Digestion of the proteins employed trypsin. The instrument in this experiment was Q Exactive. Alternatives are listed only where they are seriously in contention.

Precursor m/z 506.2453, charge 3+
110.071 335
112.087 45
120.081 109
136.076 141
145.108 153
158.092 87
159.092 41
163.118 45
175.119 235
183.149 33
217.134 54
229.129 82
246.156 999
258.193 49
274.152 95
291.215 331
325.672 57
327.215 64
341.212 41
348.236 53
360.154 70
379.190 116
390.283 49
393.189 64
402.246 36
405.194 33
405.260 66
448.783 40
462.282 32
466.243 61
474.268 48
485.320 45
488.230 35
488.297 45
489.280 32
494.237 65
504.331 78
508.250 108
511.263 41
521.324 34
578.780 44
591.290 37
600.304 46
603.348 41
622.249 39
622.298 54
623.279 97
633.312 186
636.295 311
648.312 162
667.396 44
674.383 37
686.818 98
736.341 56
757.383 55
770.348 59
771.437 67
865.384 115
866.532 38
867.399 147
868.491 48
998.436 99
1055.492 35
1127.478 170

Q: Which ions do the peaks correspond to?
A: 175.119 (y1 +R), 246.156 (y2 +A), 508.250 (y4 +FD), 623.279 (y5 +D), 770.348 (y6 +F), 867.399 (y7 +P), 622.298 (y10^2 +GYR), 274.152 (b1 +[+144.1021]-E), 494.237 (b3 +GY), 325.672 (b4^2 +R), 578.780 (b8^2), 636.295 (b9^2 +D), 158.092 (y1-NH3), 229.129 (y2-NH3), 633.312 (b4-NH3), 466.243 (a3), 360.154 (internal PFD), 622.249 (internal PFDFD), 112.087 (imm R-NH3), 120.081 (imm F), 136.076 (imm Y), 145.108 (intact tag)

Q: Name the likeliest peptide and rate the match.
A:
  [+144.1021]-EGYRPFDFDAR, 0.99

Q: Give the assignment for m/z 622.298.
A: The ion y10^2 accounts for m/z 622.298: the last 10 residues (GYRPFDFDAR), charge 2+.

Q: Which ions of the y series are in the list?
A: y1, y2, y4, y5, y6, y7 and y10.

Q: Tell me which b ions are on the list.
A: b1, b3, b4, b8 and b9.

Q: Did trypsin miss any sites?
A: No, none.